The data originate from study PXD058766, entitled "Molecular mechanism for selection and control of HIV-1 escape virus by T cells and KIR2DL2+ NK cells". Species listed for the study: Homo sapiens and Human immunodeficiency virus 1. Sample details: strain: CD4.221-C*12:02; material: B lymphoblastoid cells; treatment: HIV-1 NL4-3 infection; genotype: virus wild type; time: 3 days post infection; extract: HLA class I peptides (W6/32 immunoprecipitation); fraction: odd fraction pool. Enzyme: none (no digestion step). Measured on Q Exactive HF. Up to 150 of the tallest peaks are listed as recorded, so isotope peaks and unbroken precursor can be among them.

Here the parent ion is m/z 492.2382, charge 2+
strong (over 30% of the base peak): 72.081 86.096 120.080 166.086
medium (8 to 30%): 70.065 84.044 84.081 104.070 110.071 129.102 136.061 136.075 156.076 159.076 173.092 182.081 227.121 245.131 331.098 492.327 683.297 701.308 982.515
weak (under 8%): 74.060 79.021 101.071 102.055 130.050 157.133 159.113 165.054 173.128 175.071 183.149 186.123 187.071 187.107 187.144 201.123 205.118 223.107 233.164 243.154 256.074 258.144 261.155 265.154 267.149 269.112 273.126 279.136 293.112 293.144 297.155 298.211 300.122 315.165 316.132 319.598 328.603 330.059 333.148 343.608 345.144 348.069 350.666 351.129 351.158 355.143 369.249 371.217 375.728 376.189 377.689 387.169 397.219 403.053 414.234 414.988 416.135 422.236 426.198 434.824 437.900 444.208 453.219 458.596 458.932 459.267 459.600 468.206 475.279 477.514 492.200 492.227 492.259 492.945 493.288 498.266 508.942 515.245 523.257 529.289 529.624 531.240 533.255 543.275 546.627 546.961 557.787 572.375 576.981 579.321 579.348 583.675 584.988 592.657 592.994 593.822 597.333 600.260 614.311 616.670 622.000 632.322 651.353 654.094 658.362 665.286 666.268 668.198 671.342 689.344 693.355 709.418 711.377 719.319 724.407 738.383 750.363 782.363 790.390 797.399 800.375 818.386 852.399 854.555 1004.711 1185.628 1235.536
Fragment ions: 166.086: y1 +F, 265.154: y2 +V, 797.399: y7, 187.071: b2 +DA, 315.165: b3 +K, 444.208: b4 +E, 531.240: b5 +S, 719.319: b7 +ST, 818.386: b8 +V, 297.155: b3-H2O, 426.198: b4-H2O, 600.260: b6-H2O, 701.308: b7-H2O, 351.158: b7-H2O++, 800.375: b8-H2O, 159.076: a2, 790.390: a8, 72.081: imm V, 74.060: imm T, 84.044: imm E-H2O, 84.081: imm K-NH3, 102.055: imm E, 120.080: imm F
Sequences that fit: {"DAKESSTVF": "confident"}
Theoretical neutral mass: 982.4607 Da | Precursor error: +1.1 ppm | Protein match: Elongin-B (ELOB, Q15370) | Residues the ladder does not order: D1-A2, S6-T7